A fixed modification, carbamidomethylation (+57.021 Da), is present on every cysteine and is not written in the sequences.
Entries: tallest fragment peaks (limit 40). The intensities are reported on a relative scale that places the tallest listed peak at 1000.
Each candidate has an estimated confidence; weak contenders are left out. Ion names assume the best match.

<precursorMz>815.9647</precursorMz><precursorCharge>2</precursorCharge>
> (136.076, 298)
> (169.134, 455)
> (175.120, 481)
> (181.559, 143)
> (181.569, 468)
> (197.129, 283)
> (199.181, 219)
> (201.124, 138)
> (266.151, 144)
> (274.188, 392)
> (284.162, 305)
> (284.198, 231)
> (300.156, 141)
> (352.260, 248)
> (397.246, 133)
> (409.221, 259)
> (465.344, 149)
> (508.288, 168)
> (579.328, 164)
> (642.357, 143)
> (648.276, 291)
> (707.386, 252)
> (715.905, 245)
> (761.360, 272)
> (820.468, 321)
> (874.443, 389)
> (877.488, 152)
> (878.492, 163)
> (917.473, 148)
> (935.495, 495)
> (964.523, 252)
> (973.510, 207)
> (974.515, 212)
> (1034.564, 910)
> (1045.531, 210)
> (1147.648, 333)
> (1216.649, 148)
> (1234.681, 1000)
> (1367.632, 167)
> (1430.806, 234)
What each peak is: y1 +R 175.120, y6 820.468, y7 +D 935.495, y8 +V 1034.564, y9 +I 1147.648, y10 +S 1234.681, y12 +PV 1430.806, y12++ 715.905, b2 +VT 201.124, b4 +PV 397.246, y12-NH3++ 707.386, internal PV-CO 169.134, internal PV 197.129, internal PVS-H2O 266.151, internal PVS 284.162, internal IK(ac) 284.198
ID: VTPVSIVDNTIK(ac)FR
Match probability: 0.99
Modifications: acetylation on K12; Elemental formula: C74H123N19O22; Matched intensity: 52%; Bond coverage: 7 of 13; Source protein: Transcription factor tau 95 kDa subunit (TFC1, P32367); Position in protein: 148-161; Measured neutral mass: 1629.915 Da; Order taken from the database: V1-T2, P3-V4, N9-F13

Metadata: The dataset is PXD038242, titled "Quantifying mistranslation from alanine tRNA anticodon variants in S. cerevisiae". The origin of the sample is Saccharomyces cerevisiae. Recorded for this sample: material: cells; medium: medium lacking leucine and uracil. The peptides result from digestion with trypsin. Precursors were fragmented using HCD; instrument: Orbitrap Eclipse.